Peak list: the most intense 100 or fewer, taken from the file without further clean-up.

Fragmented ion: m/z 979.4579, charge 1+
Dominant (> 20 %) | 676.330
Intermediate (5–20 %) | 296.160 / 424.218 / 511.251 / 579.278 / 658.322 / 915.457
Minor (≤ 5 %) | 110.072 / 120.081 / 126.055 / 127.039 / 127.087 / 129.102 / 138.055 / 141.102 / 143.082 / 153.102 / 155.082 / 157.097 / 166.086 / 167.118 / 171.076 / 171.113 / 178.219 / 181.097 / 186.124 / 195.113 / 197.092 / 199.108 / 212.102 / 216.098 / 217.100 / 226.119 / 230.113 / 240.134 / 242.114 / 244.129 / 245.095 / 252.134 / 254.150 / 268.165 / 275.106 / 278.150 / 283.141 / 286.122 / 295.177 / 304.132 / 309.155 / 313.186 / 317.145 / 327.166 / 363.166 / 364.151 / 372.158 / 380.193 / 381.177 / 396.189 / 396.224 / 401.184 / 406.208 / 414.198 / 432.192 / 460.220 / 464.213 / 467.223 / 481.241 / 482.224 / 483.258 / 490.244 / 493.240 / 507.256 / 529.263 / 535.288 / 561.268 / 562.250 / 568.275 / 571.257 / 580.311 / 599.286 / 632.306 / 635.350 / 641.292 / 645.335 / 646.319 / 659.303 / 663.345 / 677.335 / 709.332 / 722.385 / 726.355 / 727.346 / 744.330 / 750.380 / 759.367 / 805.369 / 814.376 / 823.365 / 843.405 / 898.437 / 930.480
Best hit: GVM(ox)PPTQSF [high, 99%]
PTMs: oxidation on M3
Formula: C43H66N10O14S
Mass error: +2.6 ppm
Explained intensity: 80%
Backbone bonds with an ion: 7 of 8
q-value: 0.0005
Organism: Homo sapiens
Precursor neutral mass: 978.451 Da
Stretches of unproven order: G1-V2
Fragment assignments:
166.09,y1
381.18,y3
482.22,y4
579.28,y5
676.33,y6
823.37,y7
157.10,b2
304.13,b3
401.18,b4
599.29,b6
727.35,b7
814.38,b8
363.17,y3-H2O
464.21,y4-H2O
561.27,y5-H2O
562.25,y5-NH3
658.32,y6-H2O
659.30,y6-NH3
759.37,y7-CH4SO
240.13,b3-CH4SO
535.29,b6-CH4SO
663.35,b7-CH4SO
709.33,b7-H2O
750.38,b8-CH4SO
129.10,a2
915.46,p-CH4SO
167.12,internal PP-CO
171.11,internal PT-CO
181.10,internal PT-H2O
195.11,internal PP
199.11,internal PT
212.10,internal TQ-H2O
216.10,internal QS
217.10,internal M(ox)P-CO
230.11,internal TQ
245.10,internal M(ox)P
278.15,internal PPT-H2O
296.16,internal PPT
309.16,internal PTQ-H2O
317.15,internal TQS
327.17,internal PTQ
414.20,internal PTQS
424.22,internal PPTQ
511.25,internal PPTQS
120.08,Imm-F
677.34,y6 isotope

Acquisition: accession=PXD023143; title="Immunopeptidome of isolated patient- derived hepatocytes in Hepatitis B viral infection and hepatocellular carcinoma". The sample was obtained from Homo sapiens. Note that the peptides were measured with no protease digestion. The mass spectrometer used was Orbitrap Fusion Lumos, with HCD as the fragmentation method.